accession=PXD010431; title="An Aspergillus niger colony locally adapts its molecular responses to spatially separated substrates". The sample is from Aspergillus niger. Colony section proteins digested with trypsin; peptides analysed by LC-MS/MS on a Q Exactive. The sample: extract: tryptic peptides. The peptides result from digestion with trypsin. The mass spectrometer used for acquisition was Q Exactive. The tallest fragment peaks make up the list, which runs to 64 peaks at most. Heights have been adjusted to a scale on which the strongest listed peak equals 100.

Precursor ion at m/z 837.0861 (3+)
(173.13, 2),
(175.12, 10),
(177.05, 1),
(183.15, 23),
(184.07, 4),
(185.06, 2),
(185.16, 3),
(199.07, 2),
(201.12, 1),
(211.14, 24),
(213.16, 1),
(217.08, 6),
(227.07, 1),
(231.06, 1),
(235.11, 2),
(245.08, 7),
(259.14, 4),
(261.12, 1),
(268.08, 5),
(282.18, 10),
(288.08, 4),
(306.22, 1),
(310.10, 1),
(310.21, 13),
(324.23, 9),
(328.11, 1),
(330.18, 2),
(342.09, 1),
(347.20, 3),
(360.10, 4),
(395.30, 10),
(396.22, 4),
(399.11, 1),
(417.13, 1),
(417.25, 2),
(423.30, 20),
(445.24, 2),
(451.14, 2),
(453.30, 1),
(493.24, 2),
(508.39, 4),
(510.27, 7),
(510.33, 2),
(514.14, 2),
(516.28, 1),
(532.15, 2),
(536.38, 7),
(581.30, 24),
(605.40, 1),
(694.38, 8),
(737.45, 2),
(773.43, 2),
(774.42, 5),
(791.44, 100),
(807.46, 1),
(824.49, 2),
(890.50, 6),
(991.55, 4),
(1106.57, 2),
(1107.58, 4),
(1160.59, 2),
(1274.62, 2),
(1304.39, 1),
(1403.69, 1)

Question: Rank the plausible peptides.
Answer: LPLVISNSYGDDEDTVPIAYATR (very high)

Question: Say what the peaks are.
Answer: {"173.13": "internal IS-CO", "175.12": "y1", "183.15": "a2", "185.16": "internal LV-CO", "199.07": "internal DT-H2O", "201.12": "internal IS", "211.14": "b2", "213.16": "internal LV", "217.08": "internal DT", "227.07": "internal DE-H2O", "231.06": "internal DD", "235.11": "internal AY", "245.08": "internal DE", "259.14": "y2-NH3", "282.18": "internal PIA", "288.08": "internal GDD", "306.22": "b3-H2O", "310.21": "internal PLV", "324.23": "b3", "330.18": "y3-NH3", "342.09": "internal DDE-H2O", "347.20": "y3", "360.10": "internal DDE", "395.30": "a4", "396.22": "y7++", "417.13": "internal GDDE", "423.30": "b4", "445.24": "internal PIAY", "451.14": "internal YGDD", "493.24": "y4-NH3", "510.27": "y4", "516.28": "internal PIAYA", "536.38": "b5", "581.30": "y5", "605.40": "b6-H2O", "694.38": "y6", "737.45": "b7", "773.43": "y7-H2O", "774.42": "y7-NH3", "791.44": "y7", "807.46": "b8-NH3", "824.49": "b8", "890.50": "y8", "991.55": "y9", "1106.57": "y10", "1274.62": "b12"}

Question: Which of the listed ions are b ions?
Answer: b2, b3, b4, b5, b7, b8 and b12.